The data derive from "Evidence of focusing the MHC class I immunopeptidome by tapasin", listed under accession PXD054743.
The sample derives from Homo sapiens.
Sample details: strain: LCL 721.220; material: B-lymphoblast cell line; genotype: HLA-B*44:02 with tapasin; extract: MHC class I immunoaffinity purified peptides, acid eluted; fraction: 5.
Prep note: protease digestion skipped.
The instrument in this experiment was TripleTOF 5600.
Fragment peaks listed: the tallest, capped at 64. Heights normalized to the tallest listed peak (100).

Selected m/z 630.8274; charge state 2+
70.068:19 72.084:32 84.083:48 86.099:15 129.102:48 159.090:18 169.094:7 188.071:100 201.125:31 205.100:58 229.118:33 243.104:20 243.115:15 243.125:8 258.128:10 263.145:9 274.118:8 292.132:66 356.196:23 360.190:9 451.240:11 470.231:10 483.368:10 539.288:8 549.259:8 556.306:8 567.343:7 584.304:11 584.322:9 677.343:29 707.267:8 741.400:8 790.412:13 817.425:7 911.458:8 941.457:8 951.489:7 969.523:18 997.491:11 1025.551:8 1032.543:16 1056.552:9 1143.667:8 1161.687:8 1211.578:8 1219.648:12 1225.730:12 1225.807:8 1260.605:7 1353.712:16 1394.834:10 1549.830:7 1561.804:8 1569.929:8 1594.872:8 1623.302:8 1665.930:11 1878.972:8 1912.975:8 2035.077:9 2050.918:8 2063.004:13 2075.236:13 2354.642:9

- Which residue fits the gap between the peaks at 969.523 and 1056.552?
  Spacing 87.029 -> serine (S), residue mass 87.032.

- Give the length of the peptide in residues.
  The peptide has 10 residues.

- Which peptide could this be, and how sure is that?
  * VENQLKWASW, 99%

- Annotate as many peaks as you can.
  86.099: Imm-L/I, 159.090: Imm-W, 201.125: a2, 205.100: y1, 229.118: b2, 274.118: y2-H2O, 292.132: y2, 356.196: int. NQL, 451.240: y7-NH3^2, 584.304: b5, 677.343: y5, 790.412: y6, 951.489: b8-H2O, 969.523: b8, 1032.543: y8, 1056.552: b9

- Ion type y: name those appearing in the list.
  y1, y2, y5, y6 and y8.